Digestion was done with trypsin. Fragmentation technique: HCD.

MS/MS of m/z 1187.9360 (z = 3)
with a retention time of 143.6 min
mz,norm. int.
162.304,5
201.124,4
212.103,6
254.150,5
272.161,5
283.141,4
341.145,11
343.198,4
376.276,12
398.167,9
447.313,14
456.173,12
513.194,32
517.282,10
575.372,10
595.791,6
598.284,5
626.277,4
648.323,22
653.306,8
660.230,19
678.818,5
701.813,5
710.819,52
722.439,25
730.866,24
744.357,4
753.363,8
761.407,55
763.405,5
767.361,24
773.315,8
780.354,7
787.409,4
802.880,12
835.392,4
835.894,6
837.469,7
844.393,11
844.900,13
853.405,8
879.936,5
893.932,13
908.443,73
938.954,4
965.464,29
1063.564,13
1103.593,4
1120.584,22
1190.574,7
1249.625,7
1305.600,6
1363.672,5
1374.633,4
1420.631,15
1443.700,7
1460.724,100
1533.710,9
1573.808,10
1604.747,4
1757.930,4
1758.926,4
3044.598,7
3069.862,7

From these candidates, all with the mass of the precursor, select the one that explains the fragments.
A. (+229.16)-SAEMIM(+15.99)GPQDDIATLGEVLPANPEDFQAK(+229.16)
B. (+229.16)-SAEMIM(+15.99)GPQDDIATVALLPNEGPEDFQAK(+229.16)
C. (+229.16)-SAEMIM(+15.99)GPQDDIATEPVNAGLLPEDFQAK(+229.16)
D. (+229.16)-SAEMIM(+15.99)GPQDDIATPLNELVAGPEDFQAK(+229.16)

Which one? B, (+229.16)-SAEMIM(+15.99)GPQDDIATVALLPNEGPEDFQAK(+229.16). Matched ions (b and y): 16 for A, 24 for B, 16 for C and 17 for D.

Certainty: 99%
Peak assignments: 1460.724 = y11 | 908.443 = b6 | 761.407 = b5 | 965.464 = b7 | 722.439 = y4 | 730.866 = y11^2+ | 1120.584 = y8 | 648.323 = b4 | 1420.631 = b11 | 447.313 = y2 | 1063.564 = y7 | 376.276 = y1 | 456.173 = internal-PQDD | 341.145 = internal-PQD | 1573.808 = y12 | 575.372 = y3 | 517.282 = b3 | 398.167 = internal-GPQD | 1533.710 = b12 | 837.469 = y5 | 1249.625 = y9 | 1190.574 = b9 | 1443.700 = y11-NH3 | 212.103 = internal-PN | 1305.600 = b10 | 272.161 = internal-ATV | 1363.672 = y10 | 254.150 = internal-ATV-H2O | 1758.926 = y14 iso1 | 1604.747 = b13 | 787.409 = y12^2+ | 283.141 = internal-GPQ | 201.124 = internal-TV | 343.198 = internal-ATVA | 1757.930 = y14